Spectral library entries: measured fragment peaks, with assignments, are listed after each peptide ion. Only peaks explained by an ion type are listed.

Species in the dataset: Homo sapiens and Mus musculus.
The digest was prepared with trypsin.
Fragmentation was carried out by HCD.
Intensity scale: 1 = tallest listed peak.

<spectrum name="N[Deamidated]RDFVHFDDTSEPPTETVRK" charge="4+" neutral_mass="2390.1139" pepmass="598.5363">
<m_z>102.055 110.072 120.081 129.102 130.086 147.113 199.071 217.081 263.102 385.682 387.160 402.281 415.740 455.262 459.217 464.266 503.330 516.730 534.230 574.243 615.762 624.767 632.375 633.295 659.278 668.282 684.368 723.798 732.804 733.421 770.356 812.462 830.472 917.427 927.524</m_z>
<h>0.42 0.46 0.34 0.25 0.10 0.19 0.11 0.10 0.12 0.35 0.08 0.06 0.32 0.21 0.11 1.00 0.27 0.33 0.10 0.55 0.30 0.31 0.32 0.48 0.51 0.25 0.08 0.42 0.47 0.46 0.35 0.21 0.90 0.07 0.22</h>
<annotation>"imm. E" "imm. H" "imm. F" "y1-H2O" "y1-NH3" "y1" "internal DT-H2O" "internal DT" "internal DF" "b6 2+" "b3" "y3" "y7 2+" "y8-H2O 2+" "b7 2+" "y8 2+" "y4" "b8 2+" "b4" "b9 2+" "b10-H2O 2+" "b10 2+" "y5" "b5" "b11-H2O 2+" "b11 2+" "internal PTETVR" "b12-H2O 2+" "b12 2+" "y6" "b6" "y7-H2O" "y7" "b7" "y8"</annotation>
</spectrum>
Reliability: 0.98